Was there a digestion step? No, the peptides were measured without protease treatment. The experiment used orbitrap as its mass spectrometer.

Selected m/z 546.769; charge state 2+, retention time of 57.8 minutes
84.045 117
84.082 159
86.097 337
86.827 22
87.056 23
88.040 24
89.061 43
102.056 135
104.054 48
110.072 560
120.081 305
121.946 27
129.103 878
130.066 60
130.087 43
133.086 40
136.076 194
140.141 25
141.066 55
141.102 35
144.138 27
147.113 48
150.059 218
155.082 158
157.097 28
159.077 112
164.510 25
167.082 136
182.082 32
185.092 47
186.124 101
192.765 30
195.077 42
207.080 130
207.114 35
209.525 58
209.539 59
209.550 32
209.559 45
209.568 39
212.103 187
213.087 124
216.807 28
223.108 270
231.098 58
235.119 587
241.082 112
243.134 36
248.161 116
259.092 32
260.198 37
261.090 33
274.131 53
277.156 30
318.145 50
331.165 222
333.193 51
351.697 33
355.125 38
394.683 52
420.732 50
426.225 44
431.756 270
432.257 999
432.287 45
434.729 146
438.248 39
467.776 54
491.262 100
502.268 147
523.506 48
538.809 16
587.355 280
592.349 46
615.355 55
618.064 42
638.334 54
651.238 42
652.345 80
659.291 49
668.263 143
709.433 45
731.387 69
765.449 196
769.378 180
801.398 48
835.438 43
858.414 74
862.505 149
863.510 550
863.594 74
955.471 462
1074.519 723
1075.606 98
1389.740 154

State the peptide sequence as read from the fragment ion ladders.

A neutral mass of 1091.523 Da follows from the precursor at m/z 546.769 with charge 2+.

y-ion series, C-terminus onward, starting at 19.018 (water plus a proton):
y1 150.059: +131.041 = M
y2 207.080: +57.021 = G
y? 491.262: +284.182 = a gap that could be K + R
y? 638.334: +147.072 = F
y? 801.398: +163.064 = Y
y? 858.414: +57.016 = G
y? 955.471: +97.057 = P
Delta (MH+ - last y): 137.06 = H

b series, N-terminal residue first, counted from a proton (1.007):
b2 235.119: +234.112 = a gap that could be A + Y, or F + S, or H + P
b? 659.291: +424.172 = a gap, not read here

Joining the ladders at b 659.291 and y 491.262: 57.02 = G
Joining the ladders at b 659.291 and y 207.080: 227.17 = a gap that could be K + V

These singly charged ions give only part of the sequence: HPGYFG(227.17 Da)GM.

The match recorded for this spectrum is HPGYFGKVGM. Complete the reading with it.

The gap of 227.17 is KV, calculated 227.163.
The peptide's calculated mass is 1091.522 Da.

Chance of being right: 99%
Fragment matches: 150.059 -> y1+ | 207.080 -> y2+ | 491.262 -> y5+ | 638.334 -> y6+ | 801.398 -> y7+ | 858.414 -> y8+ | 955.471 -> y9+ | 235.119 -> b2+ | 659.291 -> b6+ | 274.131 -> b3-H2O+ | 769.378 -> b7-H2O+ | 434.729 -> b8-H2O++ | 318.145 -> internal-PGY | 333.193 -> internal-FGK | 84.082 -> immonium K-NH3 | 104.054 -> immonium M | 110.072 -> immonium H | 120.081 -> immonium F | 136.076 -> immonium Y